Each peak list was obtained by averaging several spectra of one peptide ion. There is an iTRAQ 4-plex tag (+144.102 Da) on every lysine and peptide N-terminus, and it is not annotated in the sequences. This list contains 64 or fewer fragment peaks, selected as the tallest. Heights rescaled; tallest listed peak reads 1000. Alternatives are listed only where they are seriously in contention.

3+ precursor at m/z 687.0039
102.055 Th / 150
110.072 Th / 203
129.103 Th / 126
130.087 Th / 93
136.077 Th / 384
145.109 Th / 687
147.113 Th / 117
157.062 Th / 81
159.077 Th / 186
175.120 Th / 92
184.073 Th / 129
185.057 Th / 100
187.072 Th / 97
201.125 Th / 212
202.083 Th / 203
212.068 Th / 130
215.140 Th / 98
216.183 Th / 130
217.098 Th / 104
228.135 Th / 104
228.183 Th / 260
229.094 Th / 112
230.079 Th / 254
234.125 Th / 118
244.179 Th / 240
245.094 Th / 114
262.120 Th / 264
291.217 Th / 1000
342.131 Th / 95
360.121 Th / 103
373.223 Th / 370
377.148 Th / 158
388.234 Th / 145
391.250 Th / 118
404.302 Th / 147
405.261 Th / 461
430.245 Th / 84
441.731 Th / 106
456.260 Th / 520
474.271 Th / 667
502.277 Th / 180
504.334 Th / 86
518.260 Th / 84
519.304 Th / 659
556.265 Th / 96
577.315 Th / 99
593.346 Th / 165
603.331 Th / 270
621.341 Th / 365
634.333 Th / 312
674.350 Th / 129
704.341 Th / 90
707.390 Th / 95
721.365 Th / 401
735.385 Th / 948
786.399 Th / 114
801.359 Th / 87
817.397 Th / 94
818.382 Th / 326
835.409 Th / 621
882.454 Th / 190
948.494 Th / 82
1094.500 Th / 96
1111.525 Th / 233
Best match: VETFNFNDINSDNNK 0.99
Elemental formula: C83[13C]6H135N23[15N]2O31
Bond coverage: 13 of 14
Residues whose order the peaks leave open: N7-D8
Annotation:
291.217  y1 +K
405.261  y2 +N
519.304  y3 +N
634.333  y4 +D
721.365  y5 +S
835.409  y6 +N
948.494  y7 +I
244.179  b1 +V
373.223  b2 +E
474.271  b3 +T
621.341  b4 +F
735.385  b5 +N
882.454  b6 +F
1111.525  b8 +ND
388.234  y2-NH3
502.277  y3-NH3
704.341  y5-NH3
817.397  y6-H2O
818.382  y6-NH3
456.260  b3-H2O
603.331  b4-H2O
1094.500  b8-NH3
216.183  a1
593.346  a4
707.390  a5
184.073  NS-H2O internal
202.083  NS internal
228.135  IN internal
229.094  NN internal
230.079  ND internal
234.125  FN-CO internal
262.120  FN internal
377.148  FND internal
102.055  immonium E
145.109  intact tag

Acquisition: The biological material was derived from Plasmodium falciparum. The peptide ions were fragmented by HCD.